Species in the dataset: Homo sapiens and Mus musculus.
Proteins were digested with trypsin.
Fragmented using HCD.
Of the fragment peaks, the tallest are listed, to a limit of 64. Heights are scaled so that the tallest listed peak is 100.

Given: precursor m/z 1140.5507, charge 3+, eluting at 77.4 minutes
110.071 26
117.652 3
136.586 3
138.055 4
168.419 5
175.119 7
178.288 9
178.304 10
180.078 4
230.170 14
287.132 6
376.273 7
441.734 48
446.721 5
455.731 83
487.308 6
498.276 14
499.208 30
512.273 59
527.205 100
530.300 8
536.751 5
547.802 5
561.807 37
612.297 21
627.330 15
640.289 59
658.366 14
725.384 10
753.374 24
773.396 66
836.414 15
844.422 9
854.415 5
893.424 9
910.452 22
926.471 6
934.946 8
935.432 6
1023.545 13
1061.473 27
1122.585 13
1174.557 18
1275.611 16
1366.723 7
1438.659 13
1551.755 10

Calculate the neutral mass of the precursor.
3418.630 Da. Working: subtract the proton mass 1.00728 from the m/z, then multiply by 3.

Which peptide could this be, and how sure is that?
[+229.1629]-VASGNDHLVMLTNDGDLYTLGC[+57.0215]GEQGQLGR - 99%

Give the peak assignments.
- 110.07: immonium H
- 175.12: y1
- 230.17: intact tag
- 446.72: b7-H2O²⁺
- 455.73: b7²⁺
- 487.31: b3
- 512.27: b8²⁺
- 530.30: y5
- 561.81: b9²⁺
- 627.33: b10²⁺
- 658.37: b5
- 725.38: b12-H2O²⁺
- 773.40: b6
- 844.42: y8
- 893.42: b7-NH3
- 910.45: b7
- 934.95: b16²⁺
- 1023.55: b8
- 1061.47: y10
- 1174.56: y11
- 1275.61: y12
- 1366.72: b11
- 1438.66: y13
- 1551.76: y14

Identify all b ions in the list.
b3, b5, b6, b7, b8, b9, b10, b11 and b16.

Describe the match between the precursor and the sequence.
The m/z calculates to 1140.5556, so the error is -4.3 ppm.

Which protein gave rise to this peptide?
Regulator of chromosome condensation (Rcc1, Q8VE37, Mus musculus), residues 177 to 206.

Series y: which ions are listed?
y1, y5, y8, y10, y11, y12, y13 and y14.